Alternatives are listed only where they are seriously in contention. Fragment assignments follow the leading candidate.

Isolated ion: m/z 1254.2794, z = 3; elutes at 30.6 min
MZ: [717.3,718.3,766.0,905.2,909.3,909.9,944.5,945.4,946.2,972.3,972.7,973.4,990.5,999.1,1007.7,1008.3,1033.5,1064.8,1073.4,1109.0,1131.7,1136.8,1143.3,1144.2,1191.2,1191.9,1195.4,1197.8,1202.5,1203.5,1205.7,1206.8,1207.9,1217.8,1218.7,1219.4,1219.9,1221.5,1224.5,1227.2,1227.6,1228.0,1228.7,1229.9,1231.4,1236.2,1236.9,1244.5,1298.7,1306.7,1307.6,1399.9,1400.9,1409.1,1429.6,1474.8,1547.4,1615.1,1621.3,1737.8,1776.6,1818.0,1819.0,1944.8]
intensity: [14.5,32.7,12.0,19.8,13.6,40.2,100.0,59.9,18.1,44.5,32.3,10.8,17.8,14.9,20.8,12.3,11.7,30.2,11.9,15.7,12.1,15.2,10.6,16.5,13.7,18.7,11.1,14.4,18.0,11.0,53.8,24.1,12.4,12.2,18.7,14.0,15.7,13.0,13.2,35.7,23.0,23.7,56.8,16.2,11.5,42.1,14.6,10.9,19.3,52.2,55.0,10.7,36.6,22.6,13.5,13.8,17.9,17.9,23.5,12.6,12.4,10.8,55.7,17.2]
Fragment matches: 718.3: y6; 944.5: y8; 1073.4: y9; 1244.5: y11; 766.0: y14 2+; 972.3: y18 2+; 1007.7: y19 2+; 1064.8: y20 2+; 1144.2: y22 2+; 1429.6: y29 2+; 717.3: b5; 990.5: b8; 1205.7: b11; 1306.7: b12; 1474.8: b14; 1819.0: b18; 909.9: b18 2+; 1195.4: b24 2+; 1409.1: b28 2+; 1615.1: b32 2+; 1737.8: b34 2+; 1227.6: y11-NH3; 945.4: y8 isotope; 1206.8: b11 isotope
Match: [+229.1629]-AGYPVSVSSGATPAASN[+0.9840]APSVESAQNGEPEQGNMLR - 65% / [+229.1629]-AGYPVSVSSGATPAASNAPSVESAQN[+0.9840]GEPEQGNMLR - 5% / [+229.1629]-AGYPVSVSSGATPAASNAPSVESAQ[+0.9840]NGEPEQGNMLR - 5% / something else - 25%
Same sequence; the site is what is uncertain.

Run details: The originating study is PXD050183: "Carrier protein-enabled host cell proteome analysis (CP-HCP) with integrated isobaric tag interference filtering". Sample from Escherichia coli. Sample conditions: strain: DH5-alpha; material: cell lysate digest; medium: LB broth. The digesting enzyme was trypsin. The instrument was Orbitrap Fusion, and the fragmentation method was CID. Fragment m/z values are accurate only to about 0.5.